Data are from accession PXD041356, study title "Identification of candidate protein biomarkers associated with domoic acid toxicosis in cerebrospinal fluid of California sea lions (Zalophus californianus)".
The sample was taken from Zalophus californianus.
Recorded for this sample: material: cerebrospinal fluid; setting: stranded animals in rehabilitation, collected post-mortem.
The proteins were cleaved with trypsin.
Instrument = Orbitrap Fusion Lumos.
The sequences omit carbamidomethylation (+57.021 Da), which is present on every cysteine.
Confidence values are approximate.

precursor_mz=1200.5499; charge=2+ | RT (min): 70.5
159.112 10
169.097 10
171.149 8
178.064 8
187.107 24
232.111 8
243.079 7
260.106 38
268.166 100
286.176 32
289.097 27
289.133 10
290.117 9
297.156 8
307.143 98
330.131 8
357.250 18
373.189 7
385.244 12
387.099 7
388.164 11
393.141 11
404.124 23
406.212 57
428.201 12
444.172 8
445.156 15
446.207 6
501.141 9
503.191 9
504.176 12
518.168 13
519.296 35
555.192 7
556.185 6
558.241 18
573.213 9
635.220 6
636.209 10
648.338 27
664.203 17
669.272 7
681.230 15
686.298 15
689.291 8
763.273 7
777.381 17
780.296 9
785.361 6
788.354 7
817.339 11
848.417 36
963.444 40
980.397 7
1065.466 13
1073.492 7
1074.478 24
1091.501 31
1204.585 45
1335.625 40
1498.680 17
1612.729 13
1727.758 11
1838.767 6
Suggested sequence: VSVVCQDNYMLQDAEEIVCK
Est. probability: 99%
Also possible: none
PTMs: only the fixed ones; Chemical formula: C100H162N26O36S3; Calculated mass: 2399.0807 Da; Organism: Zalophus californianus; Neutral mass: 2399.085 Da; Residues whose order the peaks leave open: V1-S2, C5-Q6, C19-K20
Peak labels: 268.17 (b3-H2O) | 307.14 (y2) | 406.21 (y3) | 1204.59 (y10) | 1335.63 (y11) | 963.44 (y8) | 260.11 (internal VC) | 848.42 (y7) | 519.30 (y4) | 286.18 (b3) | 1091.50 (y9) | 289.10 (internal CQ) | 648.34 (y5) | 187.11 (b2) | 1074.48 (y9-NH3) | 404.12 (internal CQD) | 357.25 (a4) | 1498.68 (y12) | 777.38 (y6) | 445.16 (internal DAEE) | 518.17 (internal CQDN) | 1065.47 (b9) | 1612.73 (y13) | 385.24 (b4) | 1727.76 (y14) | 393.14 (internal DNY) | 388.16 (internal VCQ) | 289.13 (y2-H2O) | 169.10 (b2-H2O) | 159.11 (a2) | 503.19 (internal VCQD) | 290.12 (y2-NH3) | 444.17 (internal QDAE) | 232.11 (internal VC-CO) | 330.13 (internal AEE) | 788.35 (b7) | 1073.49 (y9-H2O) | 373.19 (internal MLQ) | 446.21 (internal SVVC)